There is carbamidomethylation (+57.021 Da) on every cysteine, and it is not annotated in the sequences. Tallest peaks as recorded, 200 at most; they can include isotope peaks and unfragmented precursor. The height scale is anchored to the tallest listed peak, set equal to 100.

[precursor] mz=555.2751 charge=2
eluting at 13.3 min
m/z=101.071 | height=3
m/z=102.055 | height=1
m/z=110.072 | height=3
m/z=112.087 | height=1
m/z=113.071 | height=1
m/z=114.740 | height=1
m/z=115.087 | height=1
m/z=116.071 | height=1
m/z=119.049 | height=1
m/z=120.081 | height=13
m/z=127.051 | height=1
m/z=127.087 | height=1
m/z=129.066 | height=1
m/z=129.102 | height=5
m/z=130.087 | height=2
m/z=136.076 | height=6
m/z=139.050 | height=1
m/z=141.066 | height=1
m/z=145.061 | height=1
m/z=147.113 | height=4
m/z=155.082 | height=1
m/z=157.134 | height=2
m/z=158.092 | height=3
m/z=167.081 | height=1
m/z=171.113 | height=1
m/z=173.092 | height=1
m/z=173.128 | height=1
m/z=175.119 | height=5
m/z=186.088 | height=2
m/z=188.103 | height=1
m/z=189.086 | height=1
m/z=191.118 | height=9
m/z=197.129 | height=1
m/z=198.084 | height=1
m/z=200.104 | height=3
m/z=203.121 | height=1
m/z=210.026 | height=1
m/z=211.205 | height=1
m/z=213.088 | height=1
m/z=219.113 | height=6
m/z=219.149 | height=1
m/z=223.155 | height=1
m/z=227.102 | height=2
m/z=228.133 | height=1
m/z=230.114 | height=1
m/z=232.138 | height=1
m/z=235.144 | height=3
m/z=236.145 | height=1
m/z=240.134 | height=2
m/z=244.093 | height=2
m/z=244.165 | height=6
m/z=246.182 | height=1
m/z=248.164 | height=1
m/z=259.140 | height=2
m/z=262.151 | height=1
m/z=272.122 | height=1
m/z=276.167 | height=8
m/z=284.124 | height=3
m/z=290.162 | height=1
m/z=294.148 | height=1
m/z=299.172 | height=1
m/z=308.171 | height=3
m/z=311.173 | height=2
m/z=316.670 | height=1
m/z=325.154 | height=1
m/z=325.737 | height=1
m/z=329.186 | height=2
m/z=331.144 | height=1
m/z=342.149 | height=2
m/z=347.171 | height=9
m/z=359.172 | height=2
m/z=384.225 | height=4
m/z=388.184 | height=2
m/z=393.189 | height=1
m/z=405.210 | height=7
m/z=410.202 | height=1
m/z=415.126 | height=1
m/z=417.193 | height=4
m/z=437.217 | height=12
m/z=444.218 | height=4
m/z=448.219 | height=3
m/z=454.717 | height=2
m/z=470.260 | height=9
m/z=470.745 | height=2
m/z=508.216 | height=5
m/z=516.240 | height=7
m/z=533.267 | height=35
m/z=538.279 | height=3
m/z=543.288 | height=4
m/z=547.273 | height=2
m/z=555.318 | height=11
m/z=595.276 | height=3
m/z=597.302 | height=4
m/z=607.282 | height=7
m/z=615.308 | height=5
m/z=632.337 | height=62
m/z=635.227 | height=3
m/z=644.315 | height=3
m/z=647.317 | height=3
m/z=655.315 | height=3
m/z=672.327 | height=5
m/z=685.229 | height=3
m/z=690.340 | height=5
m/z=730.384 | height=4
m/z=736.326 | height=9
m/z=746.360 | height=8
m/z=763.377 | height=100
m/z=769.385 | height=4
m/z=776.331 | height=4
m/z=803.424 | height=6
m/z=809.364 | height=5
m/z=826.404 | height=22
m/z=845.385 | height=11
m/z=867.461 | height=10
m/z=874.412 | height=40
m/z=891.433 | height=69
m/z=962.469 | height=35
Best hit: FAQMVQETR (confidence 0.99)
Molecular formula: C47H76N14O15S
Monoisotopic mass: 1108.5335 Da
Mass error: +1.9 ppm
Share of listed intensity explained: 63%
Backbone bonds with an ion: 8 of 8
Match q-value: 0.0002
Source protein: Peptidase M16C associated domain-containing protein (PPAR00522_LOCUS9137, A0A7S0UV25)
Precursor neutral mass: 1108.536 Da
Residues whose order the peaks leave open: none
Fragment matches: immonium Q at 101.071 | immonium E at 102.055 | immonium R-NH3 at 112.087 | immonium F at 120.081 | y1-NH3 at 158.092 | y1 at 175.119 | a2 at 191.118 | internal AQ at 200.104 | b2 at 219.113 | internal VQ at 228.133 | y2-NH3 at 259.140 | y2 at 276.167 | y5++ at 316.670 | internal AQM at 331.144 | b3 at 347.171 | internal QMV at 359.172 | y3-NH3 at 388.184 | y3 at 405.210 | y7-H2O++ at 437.217 | y4-NH3 at 516.240 | y4 at 533.267 | y5-NH3 at 615.308 | y5 at 632.337 | y6 at 763.377 | y7-NH3 at 874.412 | y7 at 891.433 | y8 at 962.469

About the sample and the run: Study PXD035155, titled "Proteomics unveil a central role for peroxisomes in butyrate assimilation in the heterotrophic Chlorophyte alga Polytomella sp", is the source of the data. Source organism: Polytomella sp. SAG 198.80. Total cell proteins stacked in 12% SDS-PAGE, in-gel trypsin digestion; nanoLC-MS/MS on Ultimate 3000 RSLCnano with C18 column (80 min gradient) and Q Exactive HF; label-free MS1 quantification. The sample: strain: SAG 198.80; material: cells; medium: HBP medium with butyrate (1 gC/L); time: exponential growth phase. Protein cleavage by trypsin. Recorded on Q Exactive HF.